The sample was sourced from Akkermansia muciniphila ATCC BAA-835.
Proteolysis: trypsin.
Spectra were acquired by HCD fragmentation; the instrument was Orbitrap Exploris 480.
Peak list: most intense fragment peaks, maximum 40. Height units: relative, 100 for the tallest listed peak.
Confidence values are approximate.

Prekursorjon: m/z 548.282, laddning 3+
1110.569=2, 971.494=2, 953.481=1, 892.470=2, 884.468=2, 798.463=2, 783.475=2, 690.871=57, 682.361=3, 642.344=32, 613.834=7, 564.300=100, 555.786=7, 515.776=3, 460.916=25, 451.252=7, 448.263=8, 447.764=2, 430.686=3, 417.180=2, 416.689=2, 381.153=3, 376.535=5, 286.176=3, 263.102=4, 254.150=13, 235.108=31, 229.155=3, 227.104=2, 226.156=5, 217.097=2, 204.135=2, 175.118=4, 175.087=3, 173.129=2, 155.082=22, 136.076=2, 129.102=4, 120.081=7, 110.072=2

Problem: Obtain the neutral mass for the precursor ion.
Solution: Take the m/z, subtract 1.00728, multiply what remains by 3, and you get 1641.824 Da.

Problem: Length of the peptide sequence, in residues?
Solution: 15 residues in total.

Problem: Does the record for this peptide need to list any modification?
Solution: None to report.

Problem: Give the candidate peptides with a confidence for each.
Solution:
* DFPGVPENGAQTVRR (99%)

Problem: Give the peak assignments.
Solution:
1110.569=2 y10-NH3, 971.494=2 ?, 953.481=1 ?, 892.470=2 ?, 884.468=2 y8-NH3, 798.463=2 ?, 783.475=2 ?, 690.871=57 y13²⁺, 682.361=3 y13-NH3²⁺, 642.344=32 y12²⁺, 613.834=7 y11²⁺, 564.300=100 y10²⁺, 555.786=7 y10-NH3²⁺, 515.776=3 y9²⁺, 460.916=25 y13³⁺, 451.252=7 y8²⁺, 448.263=8 ?, 447.764=2 ?, 430.686=3 ?, 417.180=2 b4, 416.689=2 ?, 381.153=3 ?, 376.535=5 ?, 286.176=3 ?, 263.102=4 b2, 254.150=13 PGV internal, 235.108=31 a2, 229.155=3 ?, 227.104=2 PE internal, 226.156=5 ?, 217.097=2 ?, 204.135=2 ?, 175.118=4 y1, 175.087=3 ?, 173.129=2 ?, 155.082=22 PG internal, 136.076=2 ?, 129.102=4 ?, 120.081=7 imm(F), 110.072=2 ?